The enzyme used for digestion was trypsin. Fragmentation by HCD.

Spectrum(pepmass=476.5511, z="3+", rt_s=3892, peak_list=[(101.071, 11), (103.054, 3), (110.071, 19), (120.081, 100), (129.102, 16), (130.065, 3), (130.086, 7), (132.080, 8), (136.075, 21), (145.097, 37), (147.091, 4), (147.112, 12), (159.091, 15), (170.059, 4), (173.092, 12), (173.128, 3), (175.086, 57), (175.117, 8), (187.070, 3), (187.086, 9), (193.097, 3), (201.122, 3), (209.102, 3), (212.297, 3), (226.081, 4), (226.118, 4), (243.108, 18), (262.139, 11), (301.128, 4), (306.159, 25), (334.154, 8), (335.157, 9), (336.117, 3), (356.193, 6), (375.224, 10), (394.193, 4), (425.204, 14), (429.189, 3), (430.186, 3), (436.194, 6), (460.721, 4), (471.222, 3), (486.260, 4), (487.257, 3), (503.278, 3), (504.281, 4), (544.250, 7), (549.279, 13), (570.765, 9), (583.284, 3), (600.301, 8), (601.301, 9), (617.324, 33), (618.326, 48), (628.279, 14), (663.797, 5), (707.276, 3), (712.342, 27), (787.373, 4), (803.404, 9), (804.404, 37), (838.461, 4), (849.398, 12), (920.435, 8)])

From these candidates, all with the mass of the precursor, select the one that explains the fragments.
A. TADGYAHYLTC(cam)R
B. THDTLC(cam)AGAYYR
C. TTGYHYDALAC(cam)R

A fits best. The b and y ion matches total 12 for A, 2 for B and 3 for C.

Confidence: confident, 99%
Fragment assignments: Imm-H at 110.071; Imm-Y at 136.075; a2 at 145.097; b2 at 173.092; y1 at 175.117; int. DGY at 336.117; y6^2+ at 425.204; int. GYAH at 429.189; y3 at 436.194; y7^2+ at 460.721; y4 at 549.279; y9^2+ at 570.765; y10^2+ at 628.279; y11^2+ at 663.797; y5 at 712.342; y6 at 849.398; y7 at 920.435